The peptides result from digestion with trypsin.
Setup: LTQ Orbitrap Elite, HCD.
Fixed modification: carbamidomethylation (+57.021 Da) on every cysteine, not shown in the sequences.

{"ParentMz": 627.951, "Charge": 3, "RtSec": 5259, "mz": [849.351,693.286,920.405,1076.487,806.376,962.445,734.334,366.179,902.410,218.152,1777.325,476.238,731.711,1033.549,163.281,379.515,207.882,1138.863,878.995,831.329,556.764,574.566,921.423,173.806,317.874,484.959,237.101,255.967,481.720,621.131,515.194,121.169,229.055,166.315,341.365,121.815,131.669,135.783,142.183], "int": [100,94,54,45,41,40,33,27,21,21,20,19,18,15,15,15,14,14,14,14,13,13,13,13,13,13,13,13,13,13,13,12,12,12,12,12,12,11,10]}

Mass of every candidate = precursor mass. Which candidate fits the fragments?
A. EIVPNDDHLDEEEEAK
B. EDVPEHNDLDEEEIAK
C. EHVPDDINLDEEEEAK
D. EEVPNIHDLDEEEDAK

EHVPDDINLDEEEEAK, listed as C.

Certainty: 0.99
Fragment ions:
y2: 218.152
y4: 476.238
y6: 734.334
y7: 849.351
y8: 962.445
y8^2: 481.720
y9: 1076.487
b3: 366.179
b6: 693.286
b7: 806.376
b8: 920.405
y7-H2O: 831.329
b8-H2O: 902.410